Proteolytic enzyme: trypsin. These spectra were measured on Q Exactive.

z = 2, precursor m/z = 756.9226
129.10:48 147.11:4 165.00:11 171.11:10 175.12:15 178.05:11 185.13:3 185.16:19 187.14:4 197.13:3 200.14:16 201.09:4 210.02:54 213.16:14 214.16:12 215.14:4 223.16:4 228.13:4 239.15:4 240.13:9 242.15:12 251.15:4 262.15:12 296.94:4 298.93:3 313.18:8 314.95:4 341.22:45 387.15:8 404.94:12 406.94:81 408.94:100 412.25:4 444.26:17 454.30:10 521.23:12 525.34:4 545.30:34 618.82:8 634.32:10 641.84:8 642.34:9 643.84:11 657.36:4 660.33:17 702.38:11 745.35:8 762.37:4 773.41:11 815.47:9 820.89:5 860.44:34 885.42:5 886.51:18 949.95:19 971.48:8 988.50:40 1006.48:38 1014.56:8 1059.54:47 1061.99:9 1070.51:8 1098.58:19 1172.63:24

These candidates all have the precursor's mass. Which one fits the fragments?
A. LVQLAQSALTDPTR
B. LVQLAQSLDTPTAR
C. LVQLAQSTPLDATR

B, i.e. LVQLAQSLDTPTAR. Matched ions (b and y): 11 for A, 13 for B and 10 for C.

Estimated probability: 99%
Fragment matches: y_1 at 175.12, y_4 at 444.26, y_5 at 545.30, y_6 at 660.33, y_7 at 773.41, y_8 at 860.44, y_9 at 988.50, y_10 at 1059.54, y_11 at 1172.63, b_2 at 213.16, b_3 at 341.22, b_4 at 454.30, b_5 at 525.34, y_9-NH3 at 971.48, y_12-H2O 2+ at 641.84, y_12-NH3 2+ at 642.34, a_2 at 185.16, QLA internal at 313.18, VQLA internal at 412.25